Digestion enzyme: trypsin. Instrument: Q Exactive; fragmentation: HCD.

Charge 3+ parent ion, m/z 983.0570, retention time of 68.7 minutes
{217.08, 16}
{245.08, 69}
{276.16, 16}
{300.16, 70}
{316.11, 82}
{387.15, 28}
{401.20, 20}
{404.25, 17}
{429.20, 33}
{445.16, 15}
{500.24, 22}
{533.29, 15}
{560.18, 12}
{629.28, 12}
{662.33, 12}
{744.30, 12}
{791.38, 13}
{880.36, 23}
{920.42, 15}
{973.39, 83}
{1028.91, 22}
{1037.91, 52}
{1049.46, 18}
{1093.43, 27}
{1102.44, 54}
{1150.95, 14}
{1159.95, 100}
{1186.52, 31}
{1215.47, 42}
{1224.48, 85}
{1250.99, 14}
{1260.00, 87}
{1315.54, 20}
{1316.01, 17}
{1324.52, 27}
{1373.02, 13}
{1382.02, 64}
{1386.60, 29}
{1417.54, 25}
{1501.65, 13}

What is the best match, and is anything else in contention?
LADEAEDEEGEEEDAEHEEEEEKEK
How sure: confident

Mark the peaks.
  1159.95 y19++
  1260.00 y21++
  1224.48 y20++
  973.39 y16++
  316.11 internal ADE
  300.16 b3
  245.08 internal DE
  1382.02 y23++
  1102.44 y18++
  1037.91 y17++
  1215.47 y20-H2O++
  429.20 b4
  1186.52 y9
  1386.60 y11
  387.15 internal ADEA
  1324.52 y22++
  1093.43 y18-H2O++
  1417.54 y24++
  880.36 y14++
  500.24 b5
  1028.91 y17-H2O++
  401.20 a4
  1049.46 y8
  1316.01 y22-NH3++
  404.25 y3
  217.08 internal DE-CO
  276.16 y2
  920.42 y7
  445.16 internal DEAE
  533.29 y4
  1150.95 y19-H2O++
  1250.99 y21-H2O++
  791.38 y6
  1373.02 y23-H2O++
  629.28 b6
  744.30 b7
  662.33 y5

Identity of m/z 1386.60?
The peak at m/z 1386.60 belongs to y11, i.e. the last 11 residues (AEHEEEEEKEK), charge 1+.

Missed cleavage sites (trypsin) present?
The missed-cleavage count is 1, with no cut after K23.

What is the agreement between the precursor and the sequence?
The calculated m/z comes out at 983.0584, for an error of -1.4 ppm.

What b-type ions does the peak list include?
b3, b4, b5, b6 and b7.